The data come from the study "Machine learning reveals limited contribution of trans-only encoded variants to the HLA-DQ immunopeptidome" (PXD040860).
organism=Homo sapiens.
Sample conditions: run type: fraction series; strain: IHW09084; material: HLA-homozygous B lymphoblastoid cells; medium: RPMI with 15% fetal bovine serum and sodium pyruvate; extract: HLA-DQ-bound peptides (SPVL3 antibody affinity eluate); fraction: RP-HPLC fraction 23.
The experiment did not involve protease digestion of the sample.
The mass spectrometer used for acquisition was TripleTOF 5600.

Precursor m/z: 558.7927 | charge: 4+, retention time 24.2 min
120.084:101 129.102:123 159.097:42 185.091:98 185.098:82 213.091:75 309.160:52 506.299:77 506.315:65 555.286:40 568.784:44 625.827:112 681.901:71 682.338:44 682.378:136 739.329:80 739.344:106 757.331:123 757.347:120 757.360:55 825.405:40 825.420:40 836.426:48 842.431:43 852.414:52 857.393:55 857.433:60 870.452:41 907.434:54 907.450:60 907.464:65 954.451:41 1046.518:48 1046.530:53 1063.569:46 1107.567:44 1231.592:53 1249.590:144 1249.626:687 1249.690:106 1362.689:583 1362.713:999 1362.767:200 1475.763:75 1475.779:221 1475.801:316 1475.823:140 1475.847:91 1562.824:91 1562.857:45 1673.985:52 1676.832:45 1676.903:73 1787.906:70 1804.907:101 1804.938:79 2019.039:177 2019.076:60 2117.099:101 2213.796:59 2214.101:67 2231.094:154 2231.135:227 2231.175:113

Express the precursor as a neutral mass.
With 1.00728 as the proton mass, (m/z − 1.00728) × 4 = 2231.142 Da.

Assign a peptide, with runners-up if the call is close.
DPSKQNSLLWRANTDRAFL, 99%

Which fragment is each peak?
| m/z | ion |
|---|---|
| 185.09 | a2 |
| 213.09 | b2 |
| 506.32 | y4 |
| 555.29 | internal-PSKQN |
| 739.34 | b7-H2O |
| 757.35 | b7 |
| 836.43 | y7 |
| 852.41 | b8-H2O |
| 907.46 | y8 |
| 1046.53 | y9-NH3 |
| 1063.57 | y9 |
| 1249.63 | y10 |
| 1362.71 | y11 |
| 1475.80 | y12 |
| 1562.86 | y13 |
| 1676.90 | y14 |
| 1787.91 | y15-NH3 |
| 1804.94 | y15 |
| 2117.10 | y18 |